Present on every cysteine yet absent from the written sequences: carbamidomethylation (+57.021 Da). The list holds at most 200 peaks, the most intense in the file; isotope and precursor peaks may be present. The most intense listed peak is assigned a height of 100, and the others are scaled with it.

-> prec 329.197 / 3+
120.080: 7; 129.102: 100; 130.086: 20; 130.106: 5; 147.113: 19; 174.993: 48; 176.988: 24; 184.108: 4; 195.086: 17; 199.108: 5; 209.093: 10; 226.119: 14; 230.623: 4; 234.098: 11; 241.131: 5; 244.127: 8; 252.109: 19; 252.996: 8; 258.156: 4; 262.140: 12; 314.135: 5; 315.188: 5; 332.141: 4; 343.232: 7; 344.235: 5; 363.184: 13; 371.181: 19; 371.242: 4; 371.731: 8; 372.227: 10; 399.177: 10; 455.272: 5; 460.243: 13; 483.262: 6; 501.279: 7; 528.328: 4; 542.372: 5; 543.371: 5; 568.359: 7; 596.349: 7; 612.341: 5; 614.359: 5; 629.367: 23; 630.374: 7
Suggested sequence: DKITRPGAK
Assignment confidence: confident
Theoretical neutral mass: 984.5716 Da
Share of listed intensity explained: 47%
Backbone bonds with an ion: 5 of 8
Precursor neutral mass: 984.569 Da
Order not shown by the fragments: D1-K2, P6-A8
Peak assignments: 129.102: y_1-H2O+, 130.086: y_1-NH3+, 130.106: y_1-H2O+ isotope, 147.113: y_1+, 226.119: b_2-H2O+, 244.127: b_2+, 315.188: y_6++, 343.232: internal KIT, 371.242: internal ITR, 371.731: y_7++, 372.227: y_4+, 528.328: y_5+, 596.349: b_5-H2O+, 612.341: y_6-NH3+, 614.359: b_5+, 629.367: y_6+, 630.374: y_6+ isotope

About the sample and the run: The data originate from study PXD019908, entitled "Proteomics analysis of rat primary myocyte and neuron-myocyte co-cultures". The sample analysed here came from Rattus norvegicus. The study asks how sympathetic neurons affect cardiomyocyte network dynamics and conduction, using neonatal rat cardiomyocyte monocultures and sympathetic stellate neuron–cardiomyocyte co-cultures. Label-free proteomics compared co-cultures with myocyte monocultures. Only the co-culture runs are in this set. The proteins had been digested by trypsin. Measured on Q Exactive.